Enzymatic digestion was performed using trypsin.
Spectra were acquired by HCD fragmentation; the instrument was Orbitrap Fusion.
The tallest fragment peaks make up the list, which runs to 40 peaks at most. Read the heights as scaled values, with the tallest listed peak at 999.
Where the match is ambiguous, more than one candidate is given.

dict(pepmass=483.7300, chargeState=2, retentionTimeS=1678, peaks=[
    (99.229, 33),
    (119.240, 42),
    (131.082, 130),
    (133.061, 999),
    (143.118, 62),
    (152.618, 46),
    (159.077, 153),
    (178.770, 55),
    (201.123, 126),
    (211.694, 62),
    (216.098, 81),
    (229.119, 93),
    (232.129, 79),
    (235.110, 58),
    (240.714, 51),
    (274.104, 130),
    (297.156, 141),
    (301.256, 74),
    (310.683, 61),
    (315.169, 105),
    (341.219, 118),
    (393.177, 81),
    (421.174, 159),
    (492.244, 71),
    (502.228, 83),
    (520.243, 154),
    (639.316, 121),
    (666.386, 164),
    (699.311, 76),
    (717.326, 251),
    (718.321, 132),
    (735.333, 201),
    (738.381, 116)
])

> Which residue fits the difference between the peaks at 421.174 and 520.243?
The separation is 99.069, consistent with valine (V) at residue mass 99.068.

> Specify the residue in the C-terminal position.
N, asparagine.

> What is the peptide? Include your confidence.
SADFVNTVN
Assignment confidence: almost certain, 99%

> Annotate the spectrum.
a2 (131.08) | y1 (133.06) | b2 (159.08) | TV internal (201.12) | NT internal (216.10) | y2 (232.13) | b3 (274.10) | y3-H2O (315.17) | a4 (393.18) | b4 (421.17) | a5 (492.24) | b5-H2O (502.23) | b5 (520.24) | b7-H2O (717.33) | b7 (735.33)

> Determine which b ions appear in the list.
b2, b3, b4, b5 and b7.